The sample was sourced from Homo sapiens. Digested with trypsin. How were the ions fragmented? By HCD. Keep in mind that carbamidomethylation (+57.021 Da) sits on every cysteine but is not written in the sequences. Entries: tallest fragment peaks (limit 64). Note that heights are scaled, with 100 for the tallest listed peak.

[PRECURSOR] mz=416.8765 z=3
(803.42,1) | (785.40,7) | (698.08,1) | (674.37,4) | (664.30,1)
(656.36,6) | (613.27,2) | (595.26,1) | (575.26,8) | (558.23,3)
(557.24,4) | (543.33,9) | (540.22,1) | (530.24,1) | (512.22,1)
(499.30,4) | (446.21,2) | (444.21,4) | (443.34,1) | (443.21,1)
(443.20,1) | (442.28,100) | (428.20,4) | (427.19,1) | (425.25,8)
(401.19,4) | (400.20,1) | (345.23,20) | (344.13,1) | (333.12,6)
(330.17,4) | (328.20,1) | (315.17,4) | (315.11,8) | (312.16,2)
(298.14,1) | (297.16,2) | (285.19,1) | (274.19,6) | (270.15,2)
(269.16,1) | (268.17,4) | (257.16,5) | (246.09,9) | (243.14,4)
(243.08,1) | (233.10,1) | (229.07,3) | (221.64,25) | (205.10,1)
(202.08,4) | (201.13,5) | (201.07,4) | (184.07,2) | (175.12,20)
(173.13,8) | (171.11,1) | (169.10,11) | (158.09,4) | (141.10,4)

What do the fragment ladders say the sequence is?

Precursor record: m/z 416.8765 | charge 3+ | neutral mass 1247.608 Da.

From a start of water plus a proton (19.018), the y ions read from the C-terminal end:
y1 175.12: +156.10 = R
y2 274.19: +99.07 = V
y3 345.23: +71.04 = A
y4 442.28: +97.05 = P
y5 543.33: +101.05 = T
y6 674.37: +131.04 = M
From the last y ion to the intact peptide (MH+): 574.24 = a gap of unknown composition

b ions: N-terminus first, starting mass one proton (1.007):
b2 246.09: +245.08 = tentatively M + N, order unknown
b3 333.12: +87.03 = S
b4 446.21: +113.09 = L/I
b5 575.26: +129.05 = E

Sequence with mass gaps: {245.08}SLEMTPAVR. Mass does not tell L from I, so L stands for either.

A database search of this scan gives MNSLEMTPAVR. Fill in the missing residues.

245.08 Da is MN, whose residues add up to 245.083.
The whole peptide comes to 1247.600 Da, against 1247.608 measured.

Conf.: near certain, 99%
Assigned peaks: internal-PA-CO at 141.10 | y1-NH3 at 158.09 | internal-PA at 169.10 | internal-AV at 171.11 | internal-SL-CO at 173.13 | y1 at 175.12 | internal-NS-H2O at 184.07 | internal-SL at 201.13 | internal-NS at 202.08 | internal-MT-CO at 205.10 | y4^2 at 221.64 | b2-NH3 at 229.07 | internal-MT at 233.10 | internal-LE at 243.14 | b2 at 246.09 | y2-NH3 at 257.16 | internal-PAV at 268.17 | internal-TPA at 270.15 | y2 at 274.19 | internal-NSL-H2O at 297.16 | internal-SLE-H2O at 312.16 | b3-H2O at 315.11 | internal-NSL at 315.17 | y3-NH3 at 328.20 | internal-SLE at 330.17 | b3 at 333.12 | y3 at 345.23 | internal-MTPA at 401.19 | y4-NH3 at 425.25 | b4-H2O at 428.20 | y4 at 442.28 | internal-NSLE at 444.21 | b4 at 446.21 | y5 at 543.33 | b5-H2O at 557.24 | b5-NH3 at 558.23 | b5 at 575.26 | y6-H2O at 656.36 | y6 at 674.37 | y7-H2O at 785.40